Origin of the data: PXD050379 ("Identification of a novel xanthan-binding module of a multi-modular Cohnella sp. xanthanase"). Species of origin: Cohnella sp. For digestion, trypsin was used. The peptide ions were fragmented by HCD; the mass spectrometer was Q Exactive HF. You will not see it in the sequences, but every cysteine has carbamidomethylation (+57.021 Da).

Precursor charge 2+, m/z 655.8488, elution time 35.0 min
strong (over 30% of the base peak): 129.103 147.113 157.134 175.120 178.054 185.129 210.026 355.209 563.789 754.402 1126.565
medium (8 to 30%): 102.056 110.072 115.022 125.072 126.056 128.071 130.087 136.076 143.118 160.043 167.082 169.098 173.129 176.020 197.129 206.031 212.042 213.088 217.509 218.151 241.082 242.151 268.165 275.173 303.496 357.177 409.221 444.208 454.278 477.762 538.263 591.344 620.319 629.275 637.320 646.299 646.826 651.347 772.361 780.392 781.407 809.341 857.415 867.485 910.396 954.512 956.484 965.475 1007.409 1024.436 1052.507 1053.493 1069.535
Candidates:
- ALGDSIYHVHAK (99%)
Elemental formula: C59H91N17O17
Precursor mass error: +3.9 ppm
Explained intensity: 51%
Cleavages seen: 11 of 11
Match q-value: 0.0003
Source protein: Sugar phosphate isomerase/epimerase (DFP98_10630, A0A3D9KDE8)
Residues: 222-233
Residues whose order the peaks leave open: none
Peak assignments: 110.072 H immonium | 129.103 y(1)-H2O | 130.087 y(1)-NH3 | 136.076 Y immonium | 147.113 y(1) | 157.134 a(2) | 185.129 b(2) | 218.151 y(2) | 242.151 b(3) | 355.209 y(3) | 357.177 b(4) | 444.208 b(5) | 454.278 y(4) | 477.762 y(8) 2+ | 538.263 b(10)-H2O 2+ | 563.789 y(10) 2+ | 591.344 y(5) | 620.319 y(11) 2+ | 754.402 y(6) | 857.415 b(8) | 867.485 y(7) | 954.512 y(8) | 956.484 b(9) | 1052.507 y(9)-NH3 | 1069.535 y(9) | 1126.565 y(10)